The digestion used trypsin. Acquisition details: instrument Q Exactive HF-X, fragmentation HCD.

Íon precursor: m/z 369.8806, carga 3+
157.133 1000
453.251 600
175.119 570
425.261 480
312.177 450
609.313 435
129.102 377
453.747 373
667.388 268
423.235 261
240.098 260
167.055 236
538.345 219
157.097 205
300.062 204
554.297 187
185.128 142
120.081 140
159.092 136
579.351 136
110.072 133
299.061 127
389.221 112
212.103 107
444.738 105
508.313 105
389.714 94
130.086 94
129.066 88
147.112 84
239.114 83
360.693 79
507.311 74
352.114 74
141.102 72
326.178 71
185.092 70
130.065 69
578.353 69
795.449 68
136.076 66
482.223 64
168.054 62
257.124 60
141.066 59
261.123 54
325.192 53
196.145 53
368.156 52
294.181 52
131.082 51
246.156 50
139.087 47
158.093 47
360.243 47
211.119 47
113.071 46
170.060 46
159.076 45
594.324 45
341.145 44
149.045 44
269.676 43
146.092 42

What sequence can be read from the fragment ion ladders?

Precursor neutral mass is 1106.620 Da (m/z 369.8806, charge state 3+).

Here is the y series, read from the C-terminus and starting from water plus a proton (19.018):
y1 175.119: +156.101 = R
y2 312.177: +137.058 = H
y3 425.261: +113.084 = L/I
y4 538.345: +113.084 = L/I
y5 667.388: +129.043 = E
y6 795.449: +128.061 = Q
How far from the last y ion to MH+? 312.18 = an unread stretch

The steps fix [312.18 Da]QELLHR, where a mass stands for residues that they leave open. Each L may be isoleucine.

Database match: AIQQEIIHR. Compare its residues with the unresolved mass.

The gap of 312.18 is AIQ, calculated 312.180.
The whole peptide comes to 1106.620 Da, against 1106.620 measured.

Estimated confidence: 99%
Fragment matches: 175.12 (y1), 312.18 (y2), 425.26 (y3), 538.35 (y4), 269.68 (y4^2+), 667.39 (y5), 795.45 (y6), 185.13 (b2), 158.09 (y1-NH3), 325.19 (y5-H2O^2+), 389.22 (y6-H2O^2+), 389.71 (y6-NH3^2+), 453.25 (y7-H2O^2+), 453.75 (y7-NH3^2+), 423.24 (b4-H2O), 157.13 (a2), 257.12 (internal QQ), 110.07 (immonium H)